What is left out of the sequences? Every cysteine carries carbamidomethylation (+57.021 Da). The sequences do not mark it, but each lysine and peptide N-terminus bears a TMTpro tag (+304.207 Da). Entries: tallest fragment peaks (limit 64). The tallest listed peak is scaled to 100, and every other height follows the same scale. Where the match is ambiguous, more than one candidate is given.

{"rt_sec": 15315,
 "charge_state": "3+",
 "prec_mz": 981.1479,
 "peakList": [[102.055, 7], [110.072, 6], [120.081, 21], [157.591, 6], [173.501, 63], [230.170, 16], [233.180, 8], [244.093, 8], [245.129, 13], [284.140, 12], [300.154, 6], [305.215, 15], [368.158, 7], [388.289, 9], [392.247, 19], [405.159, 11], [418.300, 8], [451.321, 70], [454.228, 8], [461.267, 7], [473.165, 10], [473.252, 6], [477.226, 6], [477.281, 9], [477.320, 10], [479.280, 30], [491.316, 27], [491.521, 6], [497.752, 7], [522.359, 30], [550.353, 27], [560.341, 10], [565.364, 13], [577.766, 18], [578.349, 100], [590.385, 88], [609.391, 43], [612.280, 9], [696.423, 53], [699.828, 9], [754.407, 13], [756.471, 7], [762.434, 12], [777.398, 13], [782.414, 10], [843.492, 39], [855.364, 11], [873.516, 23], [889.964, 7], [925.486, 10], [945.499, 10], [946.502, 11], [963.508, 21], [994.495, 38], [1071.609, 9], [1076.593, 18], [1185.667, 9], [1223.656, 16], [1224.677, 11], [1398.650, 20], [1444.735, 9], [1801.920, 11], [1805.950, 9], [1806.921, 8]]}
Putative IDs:
- SVVPWVNDQDVPFCPDCGNK	very likely, 90%
Mods: only the fixed ones; Calculated mass: 2940.4395 Da; Mass error: -6.0 ppm; Cleavages seen: 11 of 19; Taxon: Mus musculus; Residues the ladder does not order: P4-W5, V6-D10, P12-F13, P15-D16, C17-G18
Peak labels: 120.081: imm. F; 305.215: tag ion; 392.247: b1; 405.159: int. PFC; 451.321: y1; 473.165: int. NDQD; 491.316: b2; 497.752: y6++; 565.364: y2; 577.766: y7++; 590.385: b3; 612.280: int. PWVND; 699.828: y9++; 782.414: y4; 873.516: b5; 994.495: y6; 1398.650: y9; 1444.735: b10
Apparently also in the isolation window: SSVPSGGSLFGDDEDDDLFSSAK, charge 3, m/z 980.81; its peaks: 479.280: b2; 522.359: y2; 578.349: b3; 609.391: y3; 696.423: y4; 762.434: b5; 843.492: y5; 963.508: b8; 1071.609: y7; 1076.593: b9; 1223.656: b10

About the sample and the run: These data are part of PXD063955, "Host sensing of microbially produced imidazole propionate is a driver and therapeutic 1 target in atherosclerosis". Taxon: Mus musculus. Digestion: trypsin. Mass spectrometer Orbitrap Fusion, fragmentation HCD.